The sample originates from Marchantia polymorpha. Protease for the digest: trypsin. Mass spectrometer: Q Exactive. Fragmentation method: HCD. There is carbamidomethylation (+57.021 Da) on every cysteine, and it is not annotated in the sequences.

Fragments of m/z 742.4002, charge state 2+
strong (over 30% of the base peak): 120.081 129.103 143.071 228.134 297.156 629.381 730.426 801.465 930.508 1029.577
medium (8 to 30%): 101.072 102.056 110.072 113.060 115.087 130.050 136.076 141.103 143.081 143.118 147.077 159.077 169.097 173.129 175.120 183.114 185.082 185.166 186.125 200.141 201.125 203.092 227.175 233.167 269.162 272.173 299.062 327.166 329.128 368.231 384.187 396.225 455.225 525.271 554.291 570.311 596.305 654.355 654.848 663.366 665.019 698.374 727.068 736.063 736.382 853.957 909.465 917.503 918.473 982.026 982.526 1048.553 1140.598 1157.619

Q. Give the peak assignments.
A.
imm. Q: 101.072
imm. E: 102.056
imm. F: 120.081
internal PA-CO: 141.103
b2: 159.077
internal PA: 169.097
y1: 175.120
a3: 228.134
internal PAQ: 297.156
b4: 327.166
internal SPAQ: 384.187
internal PAQV: 396.225
b5: 455.225
internal PAQVE: 525.271
b6: 554.291
y10-H2O²⁺: 570.311
internal PAQVEA: 596.305
y5: 629.381
y12-H2O²⁺: 654.355
y12-NH3²⁺: 654.848
y12²⁺: 663.366
y13-NH3²⁺: 698.374
y6: 730.426
y7: 801.465
y8: 930.508
y9: 1029.577
y10-NH3: 1140.598
y10: 1157.619

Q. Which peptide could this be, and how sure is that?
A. ASPAQVEATPPIFR, probability 0.99